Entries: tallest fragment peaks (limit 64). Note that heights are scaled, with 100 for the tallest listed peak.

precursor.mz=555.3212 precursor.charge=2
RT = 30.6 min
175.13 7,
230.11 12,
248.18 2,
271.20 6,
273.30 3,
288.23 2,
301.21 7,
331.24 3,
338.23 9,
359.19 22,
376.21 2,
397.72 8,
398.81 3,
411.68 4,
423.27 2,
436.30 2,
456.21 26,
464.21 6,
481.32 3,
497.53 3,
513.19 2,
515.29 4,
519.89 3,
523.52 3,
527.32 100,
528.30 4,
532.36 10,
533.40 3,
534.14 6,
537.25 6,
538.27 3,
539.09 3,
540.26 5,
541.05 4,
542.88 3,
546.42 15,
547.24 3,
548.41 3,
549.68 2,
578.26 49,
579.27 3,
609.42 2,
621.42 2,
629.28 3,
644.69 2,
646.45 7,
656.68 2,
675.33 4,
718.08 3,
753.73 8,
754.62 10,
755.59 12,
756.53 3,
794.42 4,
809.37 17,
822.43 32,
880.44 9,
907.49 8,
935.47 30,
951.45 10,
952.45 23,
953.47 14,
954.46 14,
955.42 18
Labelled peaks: 175.13 is y1+, 271.20 is y2-NH3+, 273.30 is a1+, 288.23 is y2+, 301.21 is b1+, 436.30 is a2+, 464.21 is b2+, 515.29 is y4-NH3+, 532.36 is y4+, 533.40 is y4+ isotope, 546.42 is precursor-H2O++, 578.26 is b3+, 579.27 is b3+ isotope, 646.45 is y5+, 675.33 is b4+, 794.42 is a5+, 809.37 is y6+, 822.43 is b5+, 907.49 is a6+, 935.47 is b6+
Suggested sequence: (+229.16)-AYNPFLR
Confidence: 99%
Modifications: a TMT 6/10/11-plex tag on the N-terminus
Molecular formula: C50[13C]4H81N12[15N]O12
Matched intensity: 37%
Protein match: Probable thioesterase PNKD (Pnkd, Q69ZP3)
Protein positions: 338-344
Measured neutral mass: 1108.628 Da

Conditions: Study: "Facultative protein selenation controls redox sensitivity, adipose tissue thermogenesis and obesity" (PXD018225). Organism: Mus musculus. Protein digestion was performed with trypsin. Acquired on LTQ Orbitrap Velos with CID. Fragments were measured at unit resolution, so match them within 0.5 m/z.